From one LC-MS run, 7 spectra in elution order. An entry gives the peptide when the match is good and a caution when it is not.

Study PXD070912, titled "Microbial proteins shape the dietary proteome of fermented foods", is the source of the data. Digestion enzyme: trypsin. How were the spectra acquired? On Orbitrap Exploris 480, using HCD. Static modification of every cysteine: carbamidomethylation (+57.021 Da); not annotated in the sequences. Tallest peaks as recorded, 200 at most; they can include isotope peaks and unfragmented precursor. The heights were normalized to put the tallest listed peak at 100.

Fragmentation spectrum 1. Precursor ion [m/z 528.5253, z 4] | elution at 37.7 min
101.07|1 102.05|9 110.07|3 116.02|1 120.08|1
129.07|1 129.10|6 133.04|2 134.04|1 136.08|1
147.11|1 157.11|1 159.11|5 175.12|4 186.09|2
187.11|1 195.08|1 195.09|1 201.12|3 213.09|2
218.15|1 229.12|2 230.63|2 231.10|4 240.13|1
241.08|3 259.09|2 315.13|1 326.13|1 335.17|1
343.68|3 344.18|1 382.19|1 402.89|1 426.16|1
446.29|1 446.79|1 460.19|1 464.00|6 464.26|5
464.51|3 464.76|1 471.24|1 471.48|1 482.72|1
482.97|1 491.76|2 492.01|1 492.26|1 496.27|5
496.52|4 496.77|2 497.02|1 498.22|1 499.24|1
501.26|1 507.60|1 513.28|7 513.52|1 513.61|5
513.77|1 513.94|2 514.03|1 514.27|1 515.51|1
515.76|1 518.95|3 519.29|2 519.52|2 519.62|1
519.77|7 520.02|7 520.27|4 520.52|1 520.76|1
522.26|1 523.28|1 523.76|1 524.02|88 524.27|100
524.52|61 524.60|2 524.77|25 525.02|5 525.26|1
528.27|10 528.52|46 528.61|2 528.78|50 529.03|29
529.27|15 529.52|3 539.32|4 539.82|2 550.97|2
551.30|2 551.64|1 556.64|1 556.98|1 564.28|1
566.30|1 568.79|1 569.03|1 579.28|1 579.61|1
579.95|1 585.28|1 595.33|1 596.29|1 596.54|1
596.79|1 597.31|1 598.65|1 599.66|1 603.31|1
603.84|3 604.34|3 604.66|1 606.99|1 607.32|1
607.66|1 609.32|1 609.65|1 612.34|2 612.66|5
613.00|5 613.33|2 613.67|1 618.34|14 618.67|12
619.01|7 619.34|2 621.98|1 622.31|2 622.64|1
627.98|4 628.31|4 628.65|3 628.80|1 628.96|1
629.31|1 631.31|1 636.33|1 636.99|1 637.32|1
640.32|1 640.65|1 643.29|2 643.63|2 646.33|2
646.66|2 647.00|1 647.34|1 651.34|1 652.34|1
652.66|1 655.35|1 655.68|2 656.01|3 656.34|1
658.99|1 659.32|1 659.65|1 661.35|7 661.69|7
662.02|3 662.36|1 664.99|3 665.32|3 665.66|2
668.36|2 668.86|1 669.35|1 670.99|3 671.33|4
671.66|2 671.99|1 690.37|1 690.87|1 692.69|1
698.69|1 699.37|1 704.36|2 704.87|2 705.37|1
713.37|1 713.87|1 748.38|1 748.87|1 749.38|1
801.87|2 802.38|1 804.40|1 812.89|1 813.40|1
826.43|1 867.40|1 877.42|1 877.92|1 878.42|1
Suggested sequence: not identified

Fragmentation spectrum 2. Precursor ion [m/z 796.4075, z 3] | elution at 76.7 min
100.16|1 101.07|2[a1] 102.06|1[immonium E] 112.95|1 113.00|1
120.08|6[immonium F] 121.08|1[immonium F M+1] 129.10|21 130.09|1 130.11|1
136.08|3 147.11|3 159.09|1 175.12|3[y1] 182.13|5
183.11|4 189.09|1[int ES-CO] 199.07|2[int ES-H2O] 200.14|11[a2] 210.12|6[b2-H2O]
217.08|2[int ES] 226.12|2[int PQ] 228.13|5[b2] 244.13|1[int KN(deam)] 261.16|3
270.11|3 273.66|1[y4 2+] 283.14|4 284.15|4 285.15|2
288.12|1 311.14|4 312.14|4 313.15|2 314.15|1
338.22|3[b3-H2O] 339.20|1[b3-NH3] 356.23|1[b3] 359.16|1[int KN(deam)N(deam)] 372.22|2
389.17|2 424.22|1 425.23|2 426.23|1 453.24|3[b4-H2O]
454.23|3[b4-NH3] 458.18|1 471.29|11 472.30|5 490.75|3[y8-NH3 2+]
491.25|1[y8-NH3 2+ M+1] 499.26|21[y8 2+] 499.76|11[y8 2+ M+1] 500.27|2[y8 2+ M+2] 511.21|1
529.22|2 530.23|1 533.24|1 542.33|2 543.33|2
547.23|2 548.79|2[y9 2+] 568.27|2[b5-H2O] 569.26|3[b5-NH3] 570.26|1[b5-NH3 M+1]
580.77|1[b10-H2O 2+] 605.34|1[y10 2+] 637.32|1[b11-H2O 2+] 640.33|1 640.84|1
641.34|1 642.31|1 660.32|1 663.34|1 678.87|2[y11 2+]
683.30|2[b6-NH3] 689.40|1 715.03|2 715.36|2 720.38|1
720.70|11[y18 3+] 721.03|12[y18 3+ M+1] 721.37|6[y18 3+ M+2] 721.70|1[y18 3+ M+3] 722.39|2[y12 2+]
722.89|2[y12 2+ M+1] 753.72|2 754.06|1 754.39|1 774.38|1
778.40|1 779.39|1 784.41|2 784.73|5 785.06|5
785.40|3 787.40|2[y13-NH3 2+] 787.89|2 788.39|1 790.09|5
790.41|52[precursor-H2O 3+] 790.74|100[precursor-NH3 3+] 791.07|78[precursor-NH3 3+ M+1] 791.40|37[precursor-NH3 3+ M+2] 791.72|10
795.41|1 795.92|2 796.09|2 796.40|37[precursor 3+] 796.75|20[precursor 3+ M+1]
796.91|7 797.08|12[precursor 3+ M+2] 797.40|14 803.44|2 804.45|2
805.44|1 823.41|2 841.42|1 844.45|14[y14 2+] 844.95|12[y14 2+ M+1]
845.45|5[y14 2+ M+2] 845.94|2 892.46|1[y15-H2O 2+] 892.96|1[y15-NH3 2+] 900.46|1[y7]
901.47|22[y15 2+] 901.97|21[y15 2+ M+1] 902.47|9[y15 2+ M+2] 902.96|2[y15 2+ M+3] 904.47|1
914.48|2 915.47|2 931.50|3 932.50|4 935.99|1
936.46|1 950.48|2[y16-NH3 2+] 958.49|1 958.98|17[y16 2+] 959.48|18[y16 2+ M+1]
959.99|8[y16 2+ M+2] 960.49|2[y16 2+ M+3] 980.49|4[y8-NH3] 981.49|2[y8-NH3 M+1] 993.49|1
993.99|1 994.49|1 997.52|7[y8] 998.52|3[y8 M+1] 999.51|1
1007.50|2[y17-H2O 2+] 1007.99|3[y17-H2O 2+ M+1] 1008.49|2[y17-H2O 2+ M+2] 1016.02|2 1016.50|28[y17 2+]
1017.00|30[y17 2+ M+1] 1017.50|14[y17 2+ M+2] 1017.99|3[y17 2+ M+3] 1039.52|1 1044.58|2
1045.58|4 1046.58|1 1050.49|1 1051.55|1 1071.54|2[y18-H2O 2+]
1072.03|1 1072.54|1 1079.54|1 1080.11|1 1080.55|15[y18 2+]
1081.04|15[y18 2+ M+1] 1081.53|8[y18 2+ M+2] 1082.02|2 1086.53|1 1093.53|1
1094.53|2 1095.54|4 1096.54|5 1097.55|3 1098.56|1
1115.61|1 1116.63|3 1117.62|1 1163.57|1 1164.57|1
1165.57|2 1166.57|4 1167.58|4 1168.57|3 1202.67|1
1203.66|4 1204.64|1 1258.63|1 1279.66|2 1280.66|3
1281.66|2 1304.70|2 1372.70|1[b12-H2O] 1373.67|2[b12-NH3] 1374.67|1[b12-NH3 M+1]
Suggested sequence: QVKN(deam)N(deam)NPFSFLVPPQESQRR
Match confidence: secure
PTMs: deamidation on N4 and deamidation on N5

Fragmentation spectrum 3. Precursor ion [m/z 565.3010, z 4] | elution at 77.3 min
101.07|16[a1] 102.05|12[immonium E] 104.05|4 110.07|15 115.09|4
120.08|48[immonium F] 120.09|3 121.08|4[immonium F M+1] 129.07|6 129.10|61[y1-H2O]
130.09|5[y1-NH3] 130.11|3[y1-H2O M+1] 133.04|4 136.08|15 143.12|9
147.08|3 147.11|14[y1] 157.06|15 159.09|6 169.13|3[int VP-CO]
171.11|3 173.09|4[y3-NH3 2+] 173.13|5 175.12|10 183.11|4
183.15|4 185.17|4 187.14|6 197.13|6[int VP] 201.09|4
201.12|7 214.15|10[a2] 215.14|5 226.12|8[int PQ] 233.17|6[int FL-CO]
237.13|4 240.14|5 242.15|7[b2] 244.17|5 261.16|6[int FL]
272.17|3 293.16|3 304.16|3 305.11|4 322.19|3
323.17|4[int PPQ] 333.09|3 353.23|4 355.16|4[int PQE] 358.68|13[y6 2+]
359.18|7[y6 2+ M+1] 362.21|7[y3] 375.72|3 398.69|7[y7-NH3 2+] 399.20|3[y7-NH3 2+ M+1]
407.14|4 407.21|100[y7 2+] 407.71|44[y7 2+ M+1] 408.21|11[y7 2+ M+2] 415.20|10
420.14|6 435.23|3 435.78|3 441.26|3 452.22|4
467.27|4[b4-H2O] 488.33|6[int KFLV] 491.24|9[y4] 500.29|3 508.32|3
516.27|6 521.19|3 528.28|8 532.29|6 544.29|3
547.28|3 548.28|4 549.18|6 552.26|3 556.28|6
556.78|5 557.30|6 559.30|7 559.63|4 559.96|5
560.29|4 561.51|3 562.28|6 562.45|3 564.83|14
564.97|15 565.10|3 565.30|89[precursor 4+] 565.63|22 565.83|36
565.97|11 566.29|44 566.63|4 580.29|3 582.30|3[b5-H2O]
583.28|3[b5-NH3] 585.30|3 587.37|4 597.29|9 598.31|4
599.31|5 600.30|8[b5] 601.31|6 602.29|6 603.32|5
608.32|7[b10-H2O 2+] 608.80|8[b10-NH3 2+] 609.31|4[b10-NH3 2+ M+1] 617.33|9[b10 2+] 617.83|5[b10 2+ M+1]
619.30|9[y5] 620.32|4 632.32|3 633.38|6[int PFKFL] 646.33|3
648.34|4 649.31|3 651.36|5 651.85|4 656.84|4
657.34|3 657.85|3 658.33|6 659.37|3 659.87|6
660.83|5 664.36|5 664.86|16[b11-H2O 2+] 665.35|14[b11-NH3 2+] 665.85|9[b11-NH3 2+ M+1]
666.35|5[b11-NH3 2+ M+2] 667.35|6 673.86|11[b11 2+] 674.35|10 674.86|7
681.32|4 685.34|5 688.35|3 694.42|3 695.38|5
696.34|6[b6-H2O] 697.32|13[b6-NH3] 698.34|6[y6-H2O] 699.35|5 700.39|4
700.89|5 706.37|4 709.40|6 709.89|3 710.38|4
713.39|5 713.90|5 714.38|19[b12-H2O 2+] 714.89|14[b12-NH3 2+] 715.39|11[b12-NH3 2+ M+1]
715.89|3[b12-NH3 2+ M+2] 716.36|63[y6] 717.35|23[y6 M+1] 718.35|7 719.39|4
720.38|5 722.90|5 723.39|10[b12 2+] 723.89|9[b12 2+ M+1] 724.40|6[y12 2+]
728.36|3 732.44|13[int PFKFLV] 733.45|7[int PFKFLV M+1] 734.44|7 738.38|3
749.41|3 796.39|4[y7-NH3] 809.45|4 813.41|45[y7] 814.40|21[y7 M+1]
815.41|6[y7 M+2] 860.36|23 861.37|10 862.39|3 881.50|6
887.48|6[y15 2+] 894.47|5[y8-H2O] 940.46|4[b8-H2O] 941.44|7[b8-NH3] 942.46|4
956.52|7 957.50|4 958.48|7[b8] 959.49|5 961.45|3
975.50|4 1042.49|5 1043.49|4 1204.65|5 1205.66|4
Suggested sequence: QIKN(deam)N(deam)NPFKFLVPPQESQK
Match confidence: uncertain
Other possibilities: QIKN(deam)NN(deam)PFKFLVPPQESQK, outside chance; QIKNN(deam)N(deam)PFKFLVPPQESQK, outside chance
The doubt is over which residue is modified.

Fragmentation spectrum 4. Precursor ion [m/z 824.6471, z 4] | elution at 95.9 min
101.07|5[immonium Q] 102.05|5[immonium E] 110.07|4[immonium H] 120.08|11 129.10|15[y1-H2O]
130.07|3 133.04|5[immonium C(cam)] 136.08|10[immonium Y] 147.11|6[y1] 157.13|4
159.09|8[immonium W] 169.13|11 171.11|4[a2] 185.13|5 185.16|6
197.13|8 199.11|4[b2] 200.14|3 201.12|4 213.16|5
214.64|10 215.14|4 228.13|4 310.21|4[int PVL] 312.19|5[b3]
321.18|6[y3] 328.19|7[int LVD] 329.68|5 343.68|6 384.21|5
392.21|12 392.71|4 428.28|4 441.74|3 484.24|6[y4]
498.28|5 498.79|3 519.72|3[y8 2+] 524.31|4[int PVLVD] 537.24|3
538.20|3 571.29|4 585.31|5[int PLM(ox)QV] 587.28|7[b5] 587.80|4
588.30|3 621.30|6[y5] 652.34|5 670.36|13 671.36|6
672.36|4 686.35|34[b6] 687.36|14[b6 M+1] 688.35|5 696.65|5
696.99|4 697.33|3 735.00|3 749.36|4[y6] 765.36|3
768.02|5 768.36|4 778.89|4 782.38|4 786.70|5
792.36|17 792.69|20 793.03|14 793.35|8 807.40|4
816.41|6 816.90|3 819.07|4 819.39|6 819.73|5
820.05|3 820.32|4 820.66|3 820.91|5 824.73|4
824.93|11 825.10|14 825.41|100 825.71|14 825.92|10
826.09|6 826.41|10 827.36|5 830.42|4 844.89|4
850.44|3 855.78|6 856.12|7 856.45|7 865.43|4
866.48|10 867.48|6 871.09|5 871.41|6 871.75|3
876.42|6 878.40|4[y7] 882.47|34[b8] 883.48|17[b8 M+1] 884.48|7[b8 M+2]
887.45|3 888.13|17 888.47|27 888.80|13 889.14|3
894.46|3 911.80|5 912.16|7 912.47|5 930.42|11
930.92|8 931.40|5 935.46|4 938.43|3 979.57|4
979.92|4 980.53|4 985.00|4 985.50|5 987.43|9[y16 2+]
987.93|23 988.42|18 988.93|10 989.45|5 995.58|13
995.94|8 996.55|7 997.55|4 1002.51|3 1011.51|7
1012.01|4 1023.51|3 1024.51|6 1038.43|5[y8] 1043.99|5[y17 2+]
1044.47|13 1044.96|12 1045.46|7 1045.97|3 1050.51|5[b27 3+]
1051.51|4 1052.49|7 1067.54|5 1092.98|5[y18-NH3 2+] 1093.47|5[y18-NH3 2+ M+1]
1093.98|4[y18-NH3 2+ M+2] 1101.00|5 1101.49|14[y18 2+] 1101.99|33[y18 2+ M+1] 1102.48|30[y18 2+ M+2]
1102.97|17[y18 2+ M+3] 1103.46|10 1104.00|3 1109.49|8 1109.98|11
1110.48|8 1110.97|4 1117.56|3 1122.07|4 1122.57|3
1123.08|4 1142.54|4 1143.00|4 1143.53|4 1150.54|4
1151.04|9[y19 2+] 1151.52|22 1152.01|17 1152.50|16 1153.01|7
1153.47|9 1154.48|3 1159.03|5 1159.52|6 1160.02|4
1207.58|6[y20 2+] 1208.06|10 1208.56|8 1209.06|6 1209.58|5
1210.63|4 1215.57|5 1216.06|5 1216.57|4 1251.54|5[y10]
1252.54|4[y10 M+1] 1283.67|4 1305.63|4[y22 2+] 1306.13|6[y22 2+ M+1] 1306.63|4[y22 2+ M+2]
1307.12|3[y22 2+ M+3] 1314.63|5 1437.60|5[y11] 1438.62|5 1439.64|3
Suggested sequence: TPLM(ox)QVPVLVDLN(deam)GNHLWVNCEQHYSSK
Match confidence: outside chance
Other possibilities: TPLM(ox)QVPVLVDLNGN(deam)HLWVNCEQHYSSK, outside chance; TPLM(ox)QVPVLVDLNGNHLWVN(deam)CEQHYSSK, outside chance
The doubt is over which residue is modified.

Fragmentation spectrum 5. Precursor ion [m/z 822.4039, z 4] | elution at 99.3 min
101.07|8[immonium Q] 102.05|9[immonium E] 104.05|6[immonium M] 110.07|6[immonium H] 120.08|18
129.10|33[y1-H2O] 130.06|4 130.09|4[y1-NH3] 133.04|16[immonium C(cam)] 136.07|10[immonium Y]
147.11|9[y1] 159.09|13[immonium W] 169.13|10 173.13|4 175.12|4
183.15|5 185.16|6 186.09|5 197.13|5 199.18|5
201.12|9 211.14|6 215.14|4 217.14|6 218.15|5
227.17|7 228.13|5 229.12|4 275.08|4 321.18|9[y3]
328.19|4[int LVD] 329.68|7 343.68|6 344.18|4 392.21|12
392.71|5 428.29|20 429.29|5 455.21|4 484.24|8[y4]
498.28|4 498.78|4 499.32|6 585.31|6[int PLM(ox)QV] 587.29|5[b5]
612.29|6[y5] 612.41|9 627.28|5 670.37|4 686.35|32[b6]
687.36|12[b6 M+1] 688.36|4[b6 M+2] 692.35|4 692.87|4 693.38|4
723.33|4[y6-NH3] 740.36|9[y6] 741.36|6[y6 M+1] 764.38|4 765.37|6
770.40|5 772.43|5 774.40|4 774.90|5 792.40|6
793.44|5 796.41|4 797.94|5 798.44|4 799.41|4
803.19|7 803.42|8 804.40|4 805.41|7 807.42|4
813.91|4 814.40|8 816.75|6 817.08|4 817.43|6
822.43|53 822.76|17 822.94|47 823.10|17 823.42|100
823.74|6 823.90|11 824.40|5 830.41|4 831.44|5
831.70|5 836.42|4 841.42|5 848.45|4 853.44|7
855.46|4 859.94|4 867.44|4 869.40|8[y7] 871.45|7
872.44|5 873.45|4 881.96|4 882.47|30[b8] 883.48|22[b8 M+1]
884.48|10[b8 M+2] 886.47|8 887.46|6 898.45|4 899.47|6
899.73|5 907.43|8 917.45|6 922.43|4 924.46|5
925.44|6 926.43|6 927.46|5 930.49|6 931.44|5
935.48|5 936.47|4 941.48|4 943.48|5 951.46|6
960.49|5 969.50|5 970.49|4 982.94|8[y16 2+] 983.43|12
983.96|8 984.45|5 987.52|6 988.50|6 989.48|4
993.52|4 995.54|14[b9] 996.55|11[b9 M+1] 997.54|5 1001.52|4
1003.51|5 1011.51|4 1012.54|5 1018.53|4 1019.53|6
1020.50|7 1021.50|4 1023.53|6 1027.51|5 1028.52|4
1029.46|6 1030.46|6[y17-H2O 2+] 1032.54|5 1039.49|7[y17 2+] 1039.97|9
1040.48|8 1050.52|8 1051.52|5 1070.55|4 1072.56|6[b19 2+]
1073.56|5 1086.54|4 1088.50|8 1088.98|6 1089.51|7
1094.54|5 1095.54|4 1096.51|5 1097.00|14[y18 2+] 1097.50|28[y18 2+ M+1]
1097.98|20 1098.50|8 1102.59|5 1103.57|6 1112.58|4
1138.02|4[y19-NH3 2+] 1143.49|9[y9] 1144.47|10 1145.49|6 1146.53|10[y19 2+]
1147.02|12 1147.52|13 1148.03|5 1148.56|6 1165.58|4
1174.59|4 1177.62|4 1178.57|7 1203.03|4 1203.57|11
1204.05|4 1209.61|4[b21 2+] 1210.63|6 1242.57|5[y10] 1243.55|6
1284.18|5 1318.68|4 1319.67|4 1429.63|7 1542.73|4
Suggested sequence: TPLM(ox)QVPVLVDLN(deam)GNHLWVNCEQQYSSK
Match confidence: favoured
Other possibilities: TPLM(ox)QVPVLVDLNGNHLWVN(deam)CEQQYSSK, outside chance; TPLM(ox)QVPVLVDLNGN(deam)HLWVNCEQQYSSK, outside chance
The doubt is over which residue is modified.

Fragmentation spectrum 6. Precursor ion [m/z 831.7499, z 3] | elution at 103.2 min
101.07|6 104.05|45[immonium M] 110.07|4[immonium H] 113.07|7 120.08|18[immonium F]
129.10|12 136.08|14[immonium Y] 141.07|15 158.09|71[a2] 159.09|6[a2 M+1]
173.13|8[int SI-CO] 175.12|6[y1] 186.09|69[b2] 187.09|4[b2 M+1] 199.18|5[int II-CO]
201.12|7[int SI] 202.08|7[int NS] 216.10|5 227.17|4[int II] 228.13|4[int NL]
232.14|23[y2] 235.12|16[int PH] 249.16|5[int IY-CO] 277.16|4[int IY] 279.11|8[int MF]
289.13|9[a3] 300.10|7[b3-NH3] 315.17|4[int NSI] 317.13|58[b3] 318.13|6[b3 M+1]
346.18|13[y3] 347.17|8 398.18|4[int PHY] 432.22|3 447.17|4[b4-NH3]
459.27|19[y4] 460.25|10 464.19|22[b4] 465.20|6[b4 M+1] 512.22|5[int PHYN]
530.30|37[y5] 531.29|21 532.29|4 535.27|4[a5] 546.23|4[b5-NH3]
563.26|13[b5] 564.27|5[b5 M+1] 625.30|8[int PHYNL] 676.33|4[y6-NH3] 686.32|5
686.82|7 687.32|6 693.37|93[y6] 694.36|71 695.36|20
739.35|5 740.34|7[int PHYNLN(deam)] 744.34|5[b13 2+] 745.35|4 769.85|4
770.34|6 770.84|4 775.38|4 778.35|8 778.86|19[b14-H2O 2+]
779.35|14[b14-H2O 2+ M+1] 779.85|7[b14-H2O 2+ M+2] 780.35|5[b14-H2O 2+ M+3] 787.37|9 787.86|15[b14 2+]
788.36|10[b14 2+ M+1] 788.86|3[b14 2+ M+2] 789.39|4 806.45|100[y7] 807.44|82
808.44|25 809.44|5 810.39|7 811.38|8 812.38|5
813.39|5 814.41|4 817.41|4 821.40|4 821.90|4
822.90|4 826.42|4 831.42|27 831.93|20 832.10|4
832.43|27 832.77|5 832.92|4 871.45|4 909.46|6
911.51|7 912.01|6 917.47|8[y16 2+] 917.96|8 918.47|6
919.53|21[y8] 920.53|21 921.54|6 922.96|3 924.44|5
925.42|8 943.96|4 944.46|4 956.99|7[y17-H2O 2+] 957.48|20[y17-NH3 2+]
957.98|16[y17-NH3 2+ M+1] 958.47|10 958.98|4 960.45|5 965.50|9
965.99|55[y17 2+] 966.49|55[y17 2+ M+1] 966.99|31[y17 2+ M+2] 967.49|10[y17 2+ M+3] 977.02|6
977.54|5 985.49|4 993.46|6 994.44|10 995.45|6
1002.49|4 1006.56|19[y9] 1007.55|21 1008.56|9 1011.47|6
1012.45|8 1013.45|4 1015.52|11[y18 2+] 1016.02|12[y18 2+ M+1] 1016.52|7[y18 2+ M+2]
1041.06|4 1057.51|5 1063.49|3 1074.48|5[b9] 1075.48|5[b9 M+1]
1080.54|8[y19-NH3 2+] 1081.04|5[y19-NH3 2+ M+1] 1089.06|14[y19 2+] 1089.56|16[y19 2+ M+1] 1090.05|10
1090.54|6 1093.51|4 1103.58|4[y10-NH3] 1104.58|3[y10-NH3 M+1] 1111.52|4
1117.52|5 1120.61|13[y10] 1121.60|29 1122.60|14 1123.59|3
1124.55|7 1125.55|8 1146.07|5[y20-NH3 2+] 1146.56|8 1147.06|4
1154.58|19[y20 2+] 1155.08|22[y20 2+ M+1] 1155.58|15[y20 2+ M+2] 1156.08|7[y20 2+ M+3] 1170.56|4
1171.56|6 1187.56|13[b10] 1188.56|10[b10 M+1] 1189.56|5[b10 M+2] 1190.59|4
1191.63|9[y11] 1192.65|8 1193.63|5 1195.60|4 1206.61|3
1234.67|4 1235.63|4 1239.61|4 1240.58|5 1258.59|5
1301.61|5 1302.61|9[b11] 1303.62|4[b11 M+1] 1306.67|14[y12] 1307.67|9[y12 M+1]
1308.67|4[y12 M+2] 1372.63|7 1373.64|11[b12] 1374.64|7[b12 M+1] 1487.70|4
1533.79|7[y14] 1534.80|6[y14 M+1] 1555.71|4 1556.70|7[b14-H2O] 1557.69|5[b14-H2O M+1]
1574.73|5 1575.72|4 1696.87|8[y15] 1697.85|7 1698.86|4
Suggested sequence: NAMFVPHYNLN(deam)ANSIIYALNGR
Match confidence: uncertain
Other possibilities: NAMFVPHYNLNAN(deam)SIIYALNGR, uncertain
The doubt is over which residue is modified.

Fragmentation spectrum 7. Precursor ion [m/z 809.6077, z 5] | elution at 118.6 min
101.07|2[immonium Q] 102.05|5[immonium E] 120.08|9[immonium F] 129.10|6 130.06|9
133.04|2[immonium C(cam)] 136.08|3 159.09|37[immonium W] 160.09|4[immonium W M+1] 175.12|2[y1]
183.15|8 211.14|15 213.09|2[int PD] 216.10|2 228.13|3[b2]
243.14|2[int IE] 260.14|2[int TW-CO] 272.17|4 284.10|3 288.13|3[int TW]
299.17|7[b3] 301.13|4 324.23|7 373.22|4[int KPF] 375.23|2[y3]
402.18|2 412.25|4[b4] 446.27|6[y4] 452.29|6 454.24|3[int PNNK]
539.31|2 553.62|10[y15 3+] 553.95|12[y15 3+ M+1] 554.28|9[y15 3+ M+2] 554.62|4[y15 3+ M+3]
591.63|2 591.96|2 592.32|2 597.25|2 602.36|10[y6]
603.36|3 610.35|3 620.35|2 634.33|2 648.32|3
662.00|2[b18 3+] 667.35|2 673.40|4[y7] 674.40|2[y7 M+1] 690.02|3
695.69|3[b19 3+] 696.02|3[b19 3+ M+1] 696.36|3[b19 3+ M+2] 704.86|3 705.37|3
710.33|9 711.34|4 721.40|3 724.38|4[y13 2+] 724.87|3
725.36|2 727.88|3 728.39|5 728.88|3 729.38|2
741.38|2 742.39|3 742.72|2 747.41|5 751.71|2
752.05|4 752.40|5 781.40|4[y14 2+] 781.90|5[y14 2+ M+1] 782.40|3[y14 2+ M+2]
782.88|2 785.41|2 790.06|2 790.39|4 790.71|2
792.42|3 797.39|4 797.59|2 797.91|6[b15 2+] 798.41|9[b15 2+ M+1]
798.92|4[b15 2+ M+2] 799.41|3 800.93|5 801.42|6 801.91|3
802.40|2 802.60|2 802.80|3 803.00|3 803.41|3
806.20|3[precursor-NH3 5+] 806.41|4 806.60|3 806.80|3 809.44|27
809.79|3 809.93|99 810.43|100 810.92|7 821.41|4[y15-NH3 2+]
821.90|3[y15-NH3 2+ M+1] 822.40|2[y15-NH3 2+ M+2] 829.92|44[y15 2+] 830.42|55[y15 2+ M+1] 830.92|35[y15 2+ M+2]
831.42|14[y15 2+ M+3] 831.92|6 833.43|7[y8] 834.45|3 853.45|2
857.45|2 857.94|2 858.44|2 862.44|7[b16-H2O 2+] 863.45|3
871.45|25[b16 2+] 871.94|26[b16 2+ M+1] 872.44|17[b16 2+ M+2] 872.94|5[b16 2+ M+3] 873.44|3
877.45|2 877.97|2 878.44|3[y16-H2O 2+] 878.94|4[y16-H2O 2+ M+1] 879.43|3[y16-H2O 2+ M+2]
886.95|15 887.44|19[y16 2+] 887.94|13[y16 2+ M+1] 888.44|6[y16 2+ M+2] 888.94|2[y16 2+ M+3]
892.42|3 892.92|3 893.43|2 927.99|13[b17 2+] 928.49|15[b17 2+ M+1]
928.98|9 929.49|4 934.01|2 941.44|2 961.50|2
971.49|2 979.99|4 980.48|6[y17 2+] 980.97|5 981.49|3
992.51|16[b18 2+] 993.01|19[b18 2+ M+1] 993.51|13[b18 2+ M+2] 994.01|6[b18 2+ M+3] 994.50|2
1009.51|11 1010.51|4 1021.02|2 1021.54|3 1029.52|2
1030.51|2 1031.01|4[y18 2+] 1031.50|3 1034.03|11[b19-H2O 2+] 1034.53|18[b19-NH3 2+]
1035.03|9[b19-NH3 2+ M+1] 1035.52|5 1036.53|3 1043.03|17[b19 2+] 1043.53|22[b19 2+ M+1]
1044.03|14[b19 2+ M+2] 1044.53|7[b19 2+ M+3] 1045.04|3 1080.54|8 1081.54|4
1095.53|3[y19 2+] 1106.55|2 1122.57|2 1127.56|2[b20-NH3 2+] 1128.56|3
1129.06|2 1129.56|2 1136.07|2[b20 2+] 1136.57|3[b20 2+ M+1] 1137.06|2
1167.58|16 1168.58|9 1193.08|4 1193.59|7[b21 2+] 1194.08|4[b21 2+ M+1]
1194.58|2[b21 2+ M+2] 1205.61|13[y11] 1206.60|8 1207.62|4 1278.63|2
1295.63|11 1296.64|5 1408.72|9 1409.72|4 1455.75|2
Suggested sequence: LNALKPDNRIESEGGFIETWN(deam)PNNKPFQCAGVALSR
Match confidence: uncertain
Other possibilities: LNALKPDNRIESEGGFIETWNPNNKPFQCAGVALSR via the M+1 peak, outside chance